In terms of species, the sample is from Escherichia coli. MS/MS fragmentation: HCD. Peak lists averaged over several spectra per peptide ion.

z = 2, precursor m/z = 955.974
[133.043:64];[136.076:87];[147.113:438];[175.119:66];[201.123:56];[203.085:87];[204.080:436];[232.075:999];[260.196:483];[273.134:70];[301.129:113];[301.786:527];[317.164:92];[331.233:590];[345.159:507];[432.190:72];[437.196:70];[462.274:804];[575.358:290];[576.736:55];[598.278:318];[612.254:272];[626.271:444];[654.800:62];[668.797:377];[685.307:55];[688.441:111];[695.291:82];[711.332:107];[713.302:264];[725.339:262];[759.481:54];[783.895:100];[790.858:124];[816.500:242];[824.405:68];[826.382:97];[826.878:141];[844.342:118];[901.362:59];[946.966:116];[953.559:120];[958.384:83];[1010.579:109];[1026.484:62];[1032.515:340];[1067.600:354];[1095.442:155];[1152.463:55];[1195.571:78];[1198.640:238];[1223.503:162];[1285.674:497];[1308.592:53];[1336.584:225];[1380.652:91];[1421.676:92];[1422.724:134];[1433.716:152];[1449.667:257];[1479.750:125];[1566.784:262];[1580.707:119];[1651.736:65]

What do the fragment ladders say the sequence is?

Precursor m/z 955.974 at 2+ works out to 1909.933 Da neutral mass.

Starting from water plus a proton (19.018), the y series reads from the C-terminus:
y1 147.113: +128.095 = K
y2 260.196: +113.083 = L/I
y3 331.233: +71.037 = A
y4 462.274: +131.041 = M
y5 575.358: +113.084 = L/I
y6 688.441: +113.083 = L/I
y7 759.481: +71.040 = A
y8 816.500: +57.019 = G
y9 953.559: +137.059 = H
y10 1010.579: +57.020 = G
y11 1067.600: +57.021 = G
y12 1198.640: +131.040 = M
y13 1285.674: +87.034 = S
y14 1422.724: +137.050 = H
y15 1479.750: +57.026 = G
y16 1566.784: +87.034 = S
Remaining mass between the last y ion and MH+: 344.16 = a gap, left open

b-ion series, N-terminus onward, starting at 1.007 (a proton):
b2 232.075: +231.068 = possibly C + Q (order not shown)
b3 345.159: +113.084 = L/I
b4 432.190: +87.031 = S
b6 626.271: +194.081 = possibly G + H (order not shown)
b7 713.302: +87.031 = S
b8 844.342: +131.040 = M
b9 901.362: +57.020 = G
b10 958.384: +57.022 = G
b11 1095.442: +137.058 = H
b12 1152.463: +57.021 = G
b13 1223.503: +71.040 = A
b14 1336.584: +113.081 = L/I
b15 1449.667: +113.083 = L/I
b16 1580.707: +131.040 = M
b17 1651.736: +71.029 = A
Subtracting water and the last b ion from MH+: 241.19 = possibly K + L/I (order not shown)

Combined: [gap 231.068]LSGHSMGGHGALLMALK. These steps give only the mass of each gap. Read L as L or I.

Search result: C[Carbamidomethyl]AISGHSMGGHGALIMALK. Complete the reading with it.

The gap of 231.068 is C[Carbamidomethyl]A, calculated 231.068.
Calculated mass 1909.932 Da; observed 1909.933 Da.

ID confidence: 99%
Ions assigned: a1 (133.043), y1 (147.113), internal IS (201.123), internal MA (203.085), a2 (204.080), b2 (232.075), y2 (260.196), a3 (317.164), y3 (331.233), b3 (345.159), b4 (432.190), y4 (462.274), y5 (575.358), b12 2+ (576.736), a6 (598.278), b13 2+ (612.254), b6 (626.271), b14 2+ (668.797), a7 (685.307), y6 (688.441), b7-H2O (695.291), b7 (713.302), b15 2+ (725.339), y7 (759.481), y16 2+ (783.895), b16 2+ (790.858), y8 (816.500), b17 2+ (826.382), b17 2+ iso1 (826.878), b8 (844.342), b9 (901.362), parent-H2O 2+ (946.966), y9 (953.559), b10 (958.384), y10 (1010.579), y11 (1067.600), b11 (1095.442), b12 (1152.463), y12 (1198.640), b13 (1223.503), y13 (1285.674), a14 (1308.592), b14 (1336.584), a15 (1421.676), y14 (1422.724), b15 (1449.667), y15 (1479.750), y16 (1566.784), b16 (1580.707), b17 (1651.736)